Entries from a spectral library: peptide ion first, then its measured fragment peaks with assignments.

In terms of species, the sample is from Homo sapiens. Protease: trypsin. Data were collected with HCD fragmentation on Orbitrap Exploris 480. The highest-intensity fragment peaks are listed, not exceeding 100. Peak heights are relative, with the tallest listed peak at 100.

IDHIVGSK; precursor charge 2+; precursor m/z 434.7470
mz:110.071 int:77.78 "immonium H", mz:110.081 int:2.58, mz:120.081 int:7.87
mz:129.089 int:2.56, mz:129.102 int:75.73 "y1-H2O", mz:130.086 int:29.05 "y1-NH3"
mz:136.076 int:3.41, mz:138.066 int:5.27, mz:141.102 int:3.62
mz:147.076 int:2.59, mz:147.112 int:33.13 "y1", mz:155.092 int:10.08
mz:156.076 int:8.83, mz:157.134 int:2.30, mz:175.119 int:5.67
mz:183.113 int:8.45, mz:191.117 int:2.48, mz:199.108 int:3.61
mz:201.123 int:19.86 "a2", mz:207.125 int:3.37, mz:213.159 int:2.67 "IV internal"
mz:216.133 int:6.74 "y2-H2O", mz:223.155 int:13.73 "HI-CO internal", mz:225.099 int:5.67 "DH-CO internal"
mz:229.118 int:15.21 "b2", mz:234.144 int:14.65 "y2", mz:235.083 int:9.66
mz:235.119 int:5.80, mz:236.065 int:3.10, mz:249.099 int:5.49
mz:251.149 int:15.61 "HI internal", mz:252.107 int:8.29, mz:253.093 int:31.47 "DH internal"
mz:257.653 int:3.13, mz:266.125 int:26.22, mz:266.162 int:2.28
mz:273.157 int:2.48 "y3-H2O", mz:281.087 int:6.79, mz:288.146 int:26.22
mz:288.204 int:29.91, mz:291.166 int:34.74 "y3", mz:291.205 int:2.20
mz:302.680 int:2.26, mz:306.156 int:14.43, mz:311.687 int:4.60 "y6-H2O²⁺"
mz:320.692 int:100.00 "y6²⁺", mz:323.181 int:6.22, mz:324.658 int:2.88
mz:325.161 int:3.14, mz:331.687 int:5.81, mz:332.211 int:3.65
mz:338.184 int:3.30 "a3", mz:348.165 int:13.94 "b3-H2O", mz:350.219 int:4.93 "HIV internal"
mz:360.686 int:2.88, mz:363.178 int:6.77, mz:366.177 int:77.29 "b3"
mz:369.200 int:10.86 "y7-H2O²⁺", mz:372.225 int:4.71 "y4-H2O", mz:378.206 int:65.62 "y7²⁺"
mz:381.149 int:2.49, mz:387.203 int:2.43, mz:390.234 int:57.18 "y4"
mz:394.176 int:2.77, mz:395.234 int:3.55, mz:396.195 int:6.60
mz:396.523 int:2.70, mz:403.229 int:15.49, mz:416.737 int:3.54
mz:416.849 int:2.34, mz:422.854 int:5.26, mz:423.189 int:6.13
mz:425.742 int:16.77 "parent-H2O²⁺", mz:428.529 int:2.51, mz:451.265 int:6.02 "a4"
mz:461.249 int:4.31 "b4-H2O", mz:465.245 int:8.89 "DHIV internal", mz:476.257 int:3.11
mz:479.260 int:17.46 "b4", mz:485.310 int:3.15 "y5-H2O", mz:494.272 int:4.69
mz:503.227 int:3.08, mz:503.318 int:47.73 "y5", mz:512.282 int:3.07
mz:522.268 int:6.00, mz:531.323 int:9.97, mz:560.315 int:2.47 "b5-H2O"
mz:578.326 int:6.86 "b5", mz:591.293 int:3.65, mz:609.297 int:5.47
mz:622.365 int:3.77 "y6-H2O", mz:635.353 int:3.84 "b6", mz:639.238 int:4.11
mz:640.376 int:37.16 "y6", mz:662.366 int:2.59, mz:704.374 int:3.37 "b7-H2O"
mz:722.378 int:2.88 "b7", mz:737.399 int:5.05 "y7-H2O", mz:755.228 int:2.31
mz:755.403 int:61.52 "y7"
Chance of being right: 99%

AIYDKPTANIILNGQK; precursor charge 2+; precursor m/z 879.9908
mz:129.102 int:76.61 "y1-H2O", mz:129.855 int:4.52, mz:129.967 int:2.24
mz:130.086 int:2.53 "y1-NH3", mz:136.075 int:36.47 "immonium Y", mz:147.112 int:6.61 "y1"
mz:157.133 int:38.84 "a2", mz:185.128 int:34.06 "b2", mz:209.092 int:1.29
mz:226.118 int:15.22, mz:228.134 int:1.54 "NI internal", mz:244.129 int:23.29 "DK internal"
mz:251.102 int:1.57 "YD-CO internal", mz:257.161 int:1.81 "y2-H2O", mz:258.144 int:2.84 "y2-NH3"
mz:270.143 int:1.15 "PTA internal", mz:275.171 int:2.57 "y2", mz:279.097 int:6.90 "YD internal"
mz:285.156 int:1.17 "LNG internal", mz:300.129 int:1.41 "NGQ internal", mz:303.170 int:2.74
mz:332.193 int:11.54 "y3", mz:348.191 int:6.82 "b3", mz:384.186 int:3.72 "PTAN internal"
mz:389.181 int:8.18, mz:392.180 int:2.55 "IYD internal", mz:407.192 int:14.05 "YDK internal"
mz:412.182 int:1.66, mz:429.208 int:3.81 "y4-NH3", mz:446.235 int:14.38 "y4"
mz:447.222 int:4.39, mz:463.219 int:11.22 "b4", mz:469.279 int:1.74
mz:480.246 int:1.66, mz:487.754 int:1.28 "b9²⁺", mz:497.271 int:6.00 "PTANI internal"
mz:542.295 int:3.07 "y5-NH3", mz:544.292 int:1.47 "b10²⁺", mz:559.319 int:18.43 "y5"
mz:573.302 int:1.89 "b5-H2O", mz:584.838 int:3.74 "y11²⁺", mz:591.314 int:3.74 "b5"
mz:593.328 int:1.65, mz:610.357 int:6.42 "PTANII internal", mz:625.366 int:1.36
mz:639.881 int:1.63 "y12-H2O²⁺", mz:640.371 int:2.14 "y12-NH3²⁺", mz:648.885 int:13.81 "y12²⁺"
mz:655.381 int:1.82 "y6-NH3", mz:672.403 int:10.31 "y6", mz:688.362 int:2.52 "b6"
mz:706.402 int:5.28 "y13²⁺", mz:706.894 int:2.78, mz:723.443 int:3.12
mz:738.448 int:1.35, mz:778.924 int:1.50 "y14-H2O²⁺", mz:779.423 int:2.44 "y14-NH3²⁺"
mz:785.485 int:4.14 "y7", mz:787.928 int:10.46 "y14²⁺", mz:789.416 int:1.49 "b7"
mz:820.454 int:1.30, mz:837.481 int:1.97, mz:838.474 int:1.36
mz:843.724 int:1.87, mz:844.473 int:1.22 "y15²⁺", mz:844.705 int:1.76
mz:846.684 int:1.46, mz:851.531 int:1.20, mz:860.450 int:2.07 "b8"
mz:861.735 int:2.55, mz:862.716 int:3.78, mz:864.695 int:1.23
mz:870.984 int:2.86 "parent-H2O²⁺", mz:871.482 int:5.79 "parent-NH3²⁺", mz:899.528 int:5.78 "y8"
mz:903.458 int:1.92, mz:970.565 int:6.03 "y9", mz:974.495 int:4.56 "b9"
mz:1016.541 int:2.43, mz:1022.574 int:2.38, mz:1070.545 int:1.52 "b10-NH3"
mz:1071.612 int:7.04 "y10", mz:1087.575 int:6.62 "b10", mz:1129.625 int:1.43
mz:1133.626 int:1.39, mz:1134.606 int:1.15, mz:1150.669 int:4.82 "y11-H2O"
mz:1151.645 int:14.49 "y11-NH3", mz:1168.667 int:100.00 "y11", mz:1169.412 int:1.63
mz:1200.663 int:4.11 "b11", mz:1279.741 int:1.22 "y12-NH3", mz:1296.755 int:6.33 "y12"
mz:1313.736 int:2.85 "b12", mz:1394.763 int:1.56 "y13-NH3", mz:1411.785 int:7.15 "y13"
mz:1427.794 int:1.32 "b13", mz:1428.783 int:2.27, mz:1557.822 int:1.23 "y14-NH3"
mz:1574.843 int:4.14 "y14"
Chance of being right: 99%

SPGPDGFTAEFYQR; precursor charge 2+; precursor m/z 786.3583
mz:115.086 int:3.02, mz:120.080 int:15.41 "immonium F", mz:124.283 int:3.66
mz:127.086 int:19.82 "PG-CO internal", mz:136.075 int:3.83 "immonium Y", mz:154.185 int:3.95
mz:154.295 int:2.55, mz:155.081 int:21.26 "PG internal", mz:157.097 int:85.74 "a2"
mz:165.065 int:4.06, mz:165.102 int:5.80, mz:173.055 int:2.75 "DG internal"
mz:175.118 int:23.65 "y1", mz:185.092 int:46.36 "b2", mz:198.122 int:2.73
mz:206.092 int:5.33, mz:213.087 int:13.64 "PD internal", mz:224.103 int:15.95 "b3-H2O"
mz:242.113 int:21.14 "b3", mz:242.142 int:2.31, mz:252.097 int:3.20
mz:259.106 int:3.13, mz:270.108 int:25.12 "GPD internal", mz:276.135 int:8.59
mz:282.109 int:2.28, mz:286.150 int:5.44 "y2-NH3", mz:287.136 int:2.34
mz:303.177 int:9.94 "y2", mz:321.153 int:3.30 "b4-H2O", mz:327.128 int:7.79 "GPDG internal"
mz:367.161 int:17.93 "PGPD internal", mz:371.170 int:6.67, mz:389.181 int:8.51
mz:406.167 int:3.43, mz:408.185 int:2.31, mz:417.175 int:6.43 "PDGF internal"
mz:424.184 int:2.44 "PGPDG internal", mz:428.191 int:3.44, mz:436.181 int:4.20 "b5-H2O"
mz:446.203 int:14.55, mz:449.208 int:3.73 "y3-NH3", mz:454.193 int:9.44 "b5"
mz:455.191 int:2.29, mz:456.184 int:3.34, mz:466.240 int:15.43 "y3"
mz:474.199 int:5.36, mz:493.202 int:4.16 "b6-H2O", mz:511.214 int:2.96 "b6"
mz:543.245 int:3.89, mz:571.254 int:5.61 "PGPDGF internal", mz:575.230 int:2.36
mz:613.308 int:32.32 "y4", mz:628.271 int:2.39, mz:629.889 int:3.10
mz:630.283 int:4.79, mz:640.266 int:4.75 "b7-H2O", mz:656.802 int:5.90 "y11-H2O²⁺"
mz:658.290 int:6.02, mz:665.806 int:30.81 "y11²⁺", mz:676.361 int:2.38
mz:685.312 int:8.31 "y12-H2O²⁺", mz:694.316 int:17.36 "y12²⁺", mz:725.325 int:2.82 "y5-NH3"
mz:733.832 int:7.04 "y13-H2O²⁺", mz:734.347 int:5.95, mz:741.313 int:3.20 "b8-H2O"
mz:742.350 int:30.79 "y5", mz:742.842 int:73.97 "y13²⁺", mz:747.837 int:6.05
mz:753.834 int:2.33, mz:754.331 int:3.28, mz:759.323 int:2.31 "b8"
mz:768.346 int:5.20, mz:768.852 int:5.58, mz:777.352 int:11.78 "parent-H2O²⁺"
mz:813.387 int:52.15 "y6", mz:895.408 int:2.61, mz:896.412 int:3.92
mz:914.434 int:100.00 "y7", mz:959.396 int:2.56, mz:963.500 int:4.15
mz:1043.482 int:3.29, mz:1061.503 int:33.15 "y8", mz:1100.517 int:3.72 "y9-H2O"
mz:1101.504 int:2.94 "y9-NH3", mz:1106.463 int:3.00, mz:1118.523 int:82.86 "y9"
mz:1143.534 int:4.79, mz:1148.578 int:3.07, mz:1149.583 int:3.13
mz:1215.532 int:3.70 "y10-H2O", mz:1216.520 int:3.34 "y10-NH3", mz:1233.552 int:35.96 "y10"
mz:1295.668 int:6.74, mz:1296.650 int:5.80, mz:1312.580 int:2.27
mz:1330.603 int:34.69 "y11", mz:1369.599 int:4.13, mz:1370.608 int:5.18 "y12-NH3"
mz:1387.627 int:84.23 "y12"
Chance of being right: 99%